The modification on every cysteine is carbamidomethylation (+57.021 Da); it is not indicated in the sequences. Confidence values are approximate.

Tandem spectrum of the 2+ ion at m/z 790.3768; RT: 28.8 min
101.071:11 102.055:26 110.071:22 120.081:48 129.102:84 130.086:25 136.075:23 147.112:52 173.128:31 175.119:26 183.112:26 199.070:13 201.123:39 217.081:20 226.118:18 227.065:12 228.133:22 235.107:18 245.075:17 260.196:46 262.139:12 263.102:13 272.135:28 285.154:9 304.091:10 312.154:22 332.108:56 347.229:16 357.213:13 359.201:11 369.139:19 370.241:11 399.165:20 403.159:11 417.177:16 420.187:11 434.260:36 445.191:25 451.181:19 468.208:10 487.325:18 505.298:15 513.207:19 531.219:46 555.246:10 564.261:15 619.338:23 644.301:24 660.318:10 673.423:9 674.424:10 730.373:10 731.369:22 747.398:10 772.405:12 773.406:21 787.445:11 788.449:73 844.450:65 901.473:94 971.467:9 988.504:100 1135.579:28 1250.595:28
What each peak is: y1 = 147.112, y2 = 260.196, y3 = 347.229, y4 = 434.260, y5 = 505.298, y6 = 619.338, y7 = 747.398, y8 = 844.450, y9 = 901.473, y10 = 988.504, y11 = 1135.579, y12 = 1250.595, b2 = 201.123, b4 = 445.191, y1-H2O = 129.102, y1-NH3 = 130.086, y7-NH3 = 730.373, b2-H2O = 183.112, b3-H2O = 312.154, a2 = 173.128, int(SE-H2O) = 199.070, int(SE) = 217.081, int(PQ) = 226.118, int(ED-H2O) = 227.065, int(FS) = 235.107, int(ED) = 245.075, int(DF) = 263.102, int(SED) = 332.108, imm Q = 101.071, imm E = 102.055, imm F = 120.081
Potential peptides: {"LSEDFSGPQNASSLK": 0.90}
Formula: C67H106N18O26
Calculated monoisotopic mass: 1578.7526 Da
Explained intensity: 63%
Bond coverage: 13 of 14
Taxon: Homo sapiens
Order not fixed by the main ion series: L1-S2

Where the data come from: Sample from Homo sapiens. The sample: run type: fraction series; strain: HCCLM3; material: cells; health: hepatocellular carcinoma; method: Q Exactive, data-dependent LC-MS/MS. The fragments were produced by HCD.